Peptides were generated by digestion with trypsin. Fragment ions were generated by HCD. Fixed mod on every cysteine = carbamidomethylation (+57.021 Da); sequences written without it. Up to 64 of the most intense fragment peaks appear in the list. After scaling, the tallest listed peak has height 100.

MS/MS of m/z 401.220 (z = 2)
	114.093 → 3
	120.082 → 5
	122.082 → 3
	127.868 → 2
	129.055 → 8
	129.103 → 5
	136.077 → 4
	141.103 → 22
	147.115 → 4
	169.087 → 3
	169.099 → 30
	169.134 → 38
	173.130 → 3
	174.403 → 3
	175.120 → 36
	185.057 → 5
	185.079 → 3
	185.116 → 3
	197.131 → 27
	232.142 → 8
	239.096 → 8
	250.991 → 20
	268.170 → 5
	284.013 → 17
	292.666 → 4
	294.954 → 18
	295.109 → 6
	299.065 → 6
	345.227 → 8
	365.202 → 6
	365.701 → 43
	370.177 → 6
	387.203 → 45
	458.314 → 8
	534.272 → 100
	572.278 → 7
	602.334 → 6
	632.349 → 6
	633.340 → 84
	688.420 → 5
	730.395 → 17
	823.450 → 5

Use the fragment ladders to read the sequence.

Since the precursor at m/z 401.220 has charge 2+, its neutral mass is 800.425 Da.

With water plus a proton (19.018) as the starting point, the y ladder from the C-terminus reads:
y1 175.120: +156.102 = R
y3 387.203: +212.083 = a gap consistent with D + P
y4 534.272: +147.069 = F
y5 633.340: +99.068 = V
y6 730.395: +97.055 = P
Last y -> MH+ (whole peptide): 71.04 = A

b series, N-terminal end first, starting from the mass of a proton (1.007):
b2 169.099: +168.092 = a gap consistent with A + P
b3 268.170: +99.071 = V

Result: APVF(212.083 Da)R, incomplete where a mass is shown.

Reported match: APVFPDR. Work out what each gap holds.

212.083: PD, 212.080 by calculation
Calculated mass 800.418 Da; observed 800.425 Da.

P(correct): 99%
Peak labels: 120.082 imm(F), 141.103 a2, 169.099 b2, 169.134 internal PV-CO, 175.120 y1, 197.131 internal PV, 268.170 b3, 365.701 y6^2, 370.177 y3-NH3, 387.203 y3, 534.272 y4, 633.340 y5, 730.395 y6